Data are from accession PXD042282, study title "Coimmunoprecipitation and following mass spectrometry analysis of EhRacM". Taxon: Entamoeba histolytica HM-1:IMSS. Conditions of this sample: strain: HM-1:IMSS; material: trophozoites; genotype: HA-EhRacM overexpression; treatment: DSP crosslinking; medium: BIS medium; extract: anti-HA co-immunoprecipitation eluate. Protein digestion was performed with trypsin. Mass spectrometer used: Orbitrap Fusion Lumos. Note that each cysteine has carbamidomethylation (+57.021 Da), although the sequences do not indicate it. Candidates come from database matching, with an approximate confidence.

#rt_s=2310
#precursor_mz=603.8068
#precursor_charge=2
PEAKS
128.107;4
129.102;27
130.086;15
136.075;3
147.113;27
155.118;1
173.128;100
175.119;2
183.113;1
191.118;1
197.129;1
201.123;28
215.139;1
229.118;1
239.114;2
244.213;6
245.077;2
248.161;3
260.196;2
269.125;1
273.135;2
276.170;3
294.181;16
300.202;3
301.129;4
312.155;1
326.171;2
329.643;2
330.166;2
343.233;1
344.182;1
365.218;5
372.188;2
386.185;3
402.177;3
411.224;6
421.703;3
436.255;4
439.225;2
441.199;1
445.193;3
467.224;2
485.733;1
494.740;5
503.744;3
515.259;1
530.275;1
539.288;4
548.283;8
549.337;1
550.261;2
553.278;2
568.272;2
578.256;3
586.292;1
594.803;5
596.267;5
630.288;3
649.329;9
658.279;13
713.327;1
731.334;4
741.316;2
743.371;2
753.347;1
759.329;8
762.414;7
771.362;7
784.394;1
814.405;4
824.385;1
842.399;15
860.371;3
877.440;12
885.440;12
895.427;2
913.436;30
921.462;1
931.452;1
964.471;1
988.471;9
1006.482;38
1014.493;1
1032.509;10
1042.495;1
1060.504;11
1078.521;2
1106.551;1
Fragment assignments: y1 = 147.113 | y2 = 248.161 | y3 = 411.224 | y4 = 548.283 | y5 = 649.329 | y6 = 762.414 | y7 = 877.440 | y7^2 = 439.225 | y8 = 1006.482 | y8^2 = 503.744 | y9^2 = 553.278 | b2 = 201.123 | b3 = 330.166 | b4 = 445.193 | b9 = 1060.504 | y1-18 = 129.102 | y1-17 = 130.086 | y4-18 = 530.275 | y8-18 = 988.471 | y8-18^2 = 494.740 | b2-18 = 183.113 | b3-18 = 312.155 | a2 = 173.128 | prec-18^2 = 594.803 | internal IT-18 = 197.129 | internal IT = 215.139 | internal VE = 229.118 | internal TH = 239.114 | internal ED = 245.077 | internal HY-28 = 273.135 | internal HY = 301.129 | internal THY = 402.177 | internal DITH = 467.224 | internal ITHY = 515.259 | imm. Y = 136.075
Sequences that fit:
- TVEDITHYTK [99%]
Modified residues: none | Formula: C53H83N13O19 | Error: +5.2 ppm | Backbone bonds with an ion: 9 of 9 | Protein match: Nitrogen fixation protein NifU (EHI_049620, A0A8U0WQ51) | Location: 182-191 | Observed mass: 1205.599 Da | Residues the ladder does not order: none